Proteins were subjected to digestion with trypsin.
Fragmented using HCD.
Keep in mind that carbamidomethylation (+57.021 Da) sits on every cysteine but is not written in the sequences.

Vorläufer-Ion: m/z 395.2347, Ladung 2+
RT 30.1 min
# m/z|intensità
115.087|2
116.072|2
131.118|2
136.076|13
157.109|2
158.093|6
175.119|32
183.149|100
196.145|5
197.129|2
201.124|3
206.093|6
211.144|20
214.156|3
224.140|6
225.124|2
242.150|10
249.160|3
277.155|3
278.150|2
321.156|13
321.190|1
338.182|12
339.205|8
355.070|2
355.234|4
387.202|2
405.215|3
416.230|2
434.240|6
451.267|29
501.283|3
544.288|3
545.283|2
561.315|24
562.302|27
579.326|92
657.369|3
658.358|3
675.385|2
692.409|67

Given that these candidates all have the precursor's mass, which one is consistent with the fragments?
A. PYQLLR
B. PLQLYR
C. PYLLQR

It's B: PLQLYR. How many b and y ions match? 2 for A, 7 for B and 2 for C.

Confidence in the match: 99%
Annotated peaks: 175.119 [y1], 338.182 [y2], 451.267 [y3], 579.326 [y4], 692.409 [y5], 211.144 [b2], 339.205 [b3], 157.109 [y1-H2O], 158.093 [y1-NH3], 321.156 [y2-NH3], 434.240 [y3-NH3], 561.315 [y4-H2O], 562.302 [y4-NH3], 675.385 [y5-NH3], 321.190 [b3-H2O], 183.149 [a2], 214.156 [internal LQ-CO], 242.150 [internal LQ], 249.160 [internal LY-CO], 277.155 [internal LY], 355.234 [internal LQL], 405.215 [internal QLY], 136.076 [imm Y]